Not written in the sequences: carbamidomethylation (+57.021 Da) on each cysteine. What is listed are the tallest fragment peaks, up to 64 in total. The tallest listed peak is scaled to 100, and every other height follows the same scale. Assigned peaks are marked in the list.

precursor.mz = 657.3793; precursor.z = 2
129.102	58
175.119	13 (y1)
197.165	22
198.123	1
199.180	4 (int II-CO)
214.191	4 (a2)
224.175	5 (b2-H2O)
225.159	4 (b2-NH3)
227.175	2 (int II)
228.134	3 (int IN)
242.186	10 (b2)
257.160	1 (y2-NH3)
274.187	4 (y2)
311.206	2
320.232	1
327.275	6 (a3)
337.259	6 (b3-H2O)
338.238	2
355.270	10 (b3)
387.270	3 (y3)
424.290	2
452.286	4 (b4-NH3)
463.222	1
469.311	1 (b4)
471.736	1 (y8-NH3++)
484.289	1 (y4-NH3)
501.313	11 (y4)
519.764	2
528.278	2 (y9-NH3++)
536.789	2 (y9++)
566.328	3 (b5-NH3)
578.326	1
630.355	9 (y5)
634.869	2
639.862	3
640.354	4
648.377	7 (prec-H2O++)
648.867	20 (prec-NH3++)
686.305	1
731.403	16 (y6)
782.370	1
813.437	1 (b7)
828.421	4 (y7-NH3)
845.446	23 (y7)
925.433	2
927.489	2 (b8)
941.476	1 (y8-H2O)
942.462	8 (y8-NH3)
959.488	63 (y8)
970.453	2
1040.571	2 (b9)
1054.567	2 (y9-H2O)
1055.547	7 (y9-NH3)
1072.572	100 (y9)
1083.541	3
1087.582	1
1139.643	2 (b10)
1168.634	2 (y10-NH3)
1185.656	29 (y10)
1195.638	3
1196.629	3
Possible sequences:
1. KIINNTENLVR (confidence 0.99)
PTMs: none; Elemental formula: C56H100N18O18; Matched intensity: 77%; Protein's organism: Homo sapiens; Neutral mass: 1312.744 Da; Stretches of unproven order: none

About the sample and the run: The sample is from Homo sapiens. Precursors were fragmented using HCD.